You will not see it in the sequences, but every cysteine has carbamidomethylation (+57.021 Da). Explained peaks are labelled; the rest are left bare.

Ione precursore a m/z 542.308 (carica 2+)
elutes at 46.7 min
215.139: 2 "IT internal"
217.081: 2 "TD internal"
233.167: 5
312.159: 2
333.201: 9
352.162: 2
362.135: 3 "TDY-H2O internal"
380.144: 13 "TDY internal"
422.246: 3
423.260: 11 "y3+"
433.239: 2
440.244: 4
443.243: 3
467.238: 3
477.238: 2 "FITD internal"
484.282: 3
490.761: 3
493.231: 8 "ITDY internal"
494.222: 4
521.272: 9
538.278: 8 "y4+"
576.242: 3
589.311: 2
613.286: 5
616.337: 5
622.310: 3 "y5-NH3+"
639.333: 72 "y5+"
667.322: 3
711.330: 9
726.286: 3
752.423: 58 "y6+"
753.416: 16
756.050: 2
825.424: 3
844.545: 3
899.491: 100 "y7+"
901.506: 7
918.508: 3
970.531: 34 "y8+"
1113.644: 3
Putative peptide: LAFITDYLK (high, 99%)
Modifications: none; Elemental formula: C53H82N10O14; Matched intensity: 72%; Bond coverage: 6 of 8; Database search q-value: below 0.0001; Taxon: Flavobacterium johnsoniae; Order not fixed by the main ion series: Y7-K9

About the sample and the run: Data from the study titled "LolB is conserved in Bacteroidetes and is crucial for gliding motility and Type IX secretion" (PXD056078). Sample source (organism): Flavobacterium johnsoniae. Protease used: trypsin. Instrument for these spectra: timsTOF Pro.